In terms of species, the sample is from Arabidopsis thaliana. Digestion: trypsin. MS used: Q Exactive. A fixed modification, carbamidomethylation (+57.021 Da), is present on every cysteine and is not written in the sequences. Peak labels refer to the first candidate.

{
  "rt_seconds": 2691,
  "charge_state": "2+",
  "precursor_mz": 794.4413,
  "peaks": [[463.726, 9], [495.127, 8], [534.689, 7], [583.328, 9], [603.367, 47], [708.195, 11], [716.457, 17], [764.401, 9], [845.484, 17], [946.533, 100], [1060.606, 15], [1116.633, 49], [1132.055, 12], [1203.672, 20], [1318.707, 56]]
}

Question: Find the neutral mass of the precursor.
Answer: Take the m/z, subtract 1.00728, multiply what remains by 2, and you get 1586.868 Da.

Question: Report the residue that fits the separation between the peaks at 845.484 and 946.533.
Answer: The distance between the peaks is 101.049, which fits the residue mass of threonine (T), 101.048.

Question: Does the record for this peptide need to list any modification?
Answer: No, nothing to report.

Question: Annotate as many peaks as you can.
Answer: 603.367: y5, 716.457: y6, 845.484: y7, 946.533: y8, 1116.633: y10, 1203.672: y11, 1318.707: y12

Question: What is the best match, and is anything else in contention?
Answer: GLVDSGITEIPALFR
ID confidence: very strong, 99%
Lower-ranked matches: nothing close